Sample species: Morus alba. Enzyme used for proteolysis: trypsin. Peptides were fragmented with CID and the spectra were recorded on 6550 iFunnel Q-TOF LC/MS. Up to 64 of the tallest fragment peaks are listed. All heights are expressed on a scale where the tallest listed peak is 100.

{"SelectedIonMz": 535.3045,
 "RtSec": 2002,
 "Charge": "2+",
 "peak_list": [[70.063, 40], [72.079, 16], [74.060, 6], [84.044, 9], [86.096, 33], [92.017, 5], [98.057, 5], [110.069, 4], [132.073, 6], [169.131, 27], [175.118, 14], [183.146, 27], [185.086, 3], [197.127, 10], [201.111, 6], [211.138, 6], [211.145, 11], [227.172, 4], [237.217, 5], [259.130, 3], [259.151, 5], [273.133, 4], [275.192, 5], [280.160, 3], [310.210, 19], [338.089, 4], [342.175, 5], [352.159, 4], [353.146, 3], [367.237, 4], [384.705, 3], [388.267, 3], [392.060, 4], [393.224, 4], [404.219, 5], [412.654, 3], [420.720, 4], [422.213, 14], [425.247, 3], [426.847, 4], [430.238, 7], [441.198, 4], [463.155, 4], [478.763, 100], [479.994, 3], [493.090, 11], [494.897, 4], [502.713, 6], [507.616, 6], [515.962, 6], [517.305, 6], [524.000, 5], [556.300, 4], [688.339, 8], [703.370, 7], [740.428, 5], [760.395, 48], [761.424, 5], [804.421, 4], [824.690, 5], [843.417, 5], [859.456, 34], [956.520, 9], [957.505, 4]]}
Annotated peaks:
y1	175.118
y3	404.219
y4	517.305
y6	703.370
y7	760.395
y8	859.456
y8++	430.238
y9	956.520
y9++	478.763
b2	211.145
b3	310.210
b4	367.237
a2	183.146
internal-PV-CO	169.131
internal-PV	197.127
immonium P	70.063
immonium V	72.079
immonium T	74.060
immonium E-H2O	84.044
immonium L/I	86.096
First choice: IPVGGELQTR
Match confidence: 0.99
Bond coverage: 7 of 9 | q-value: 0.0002 | Observed mass: 1068.594 Da